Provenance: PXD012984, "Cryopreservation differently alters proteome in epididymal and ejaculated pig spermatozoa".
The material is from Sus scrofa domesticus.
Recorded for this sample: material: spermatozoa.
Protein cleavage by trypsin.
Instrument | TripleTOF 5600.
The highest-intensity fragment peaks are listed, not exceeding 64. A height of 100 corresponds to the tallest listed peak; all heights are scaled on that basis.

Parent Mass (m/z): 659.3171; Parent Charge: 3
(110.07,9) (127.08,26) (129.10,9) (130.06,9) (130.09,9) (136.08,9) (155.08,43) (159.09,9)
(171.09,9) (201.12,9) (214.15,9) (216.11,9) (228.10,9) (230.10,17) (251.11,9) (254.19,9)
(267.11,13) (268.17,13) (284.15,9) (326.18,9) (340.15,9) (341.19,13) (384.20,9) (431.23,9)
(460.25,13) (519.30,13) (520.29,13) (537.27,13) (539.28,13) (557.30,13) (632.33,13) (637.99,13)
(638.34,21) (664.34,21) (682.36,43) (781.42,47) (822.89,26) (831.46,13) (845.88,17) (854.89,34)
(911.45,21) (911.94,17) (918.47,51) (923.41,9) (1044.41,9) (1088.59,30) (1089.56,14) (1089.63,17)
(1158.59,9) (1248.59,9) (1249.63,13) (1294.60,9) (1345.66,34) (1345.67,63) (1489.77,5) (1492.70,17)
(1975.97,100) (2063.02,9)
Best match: GPLDTM[Oxidation]PC[Carbamidomethyl]GLHVYSVASR
Posterior probability: 0.99
Not ruled out: none in contention
Modifications: oxidation on M6 and carbamidomethylation on C8; Elemental formula: C84H134N24O27S2; Bonds covered: 10 of 17; Precursor neutral mass: 1974.929 Da
Assigned peaks: 519.30 [y5], 682.36 [y6], 781.42 [y7], 918.47 [y8], 1088.59 [y10], 1248.59 [y11], 1345.67 [y12], 1492.70 [y13], 854.89 [y15^2], 911.45 [y16^2], 155.08 [b2], 268.17 [b3], 1294.60 [b12], 664.34 [y6-H2O], 822.89 [y15-CH4SO^2], 845.88 [y15-H2O^2], 127.08 [a2], 110.07 [immonium H]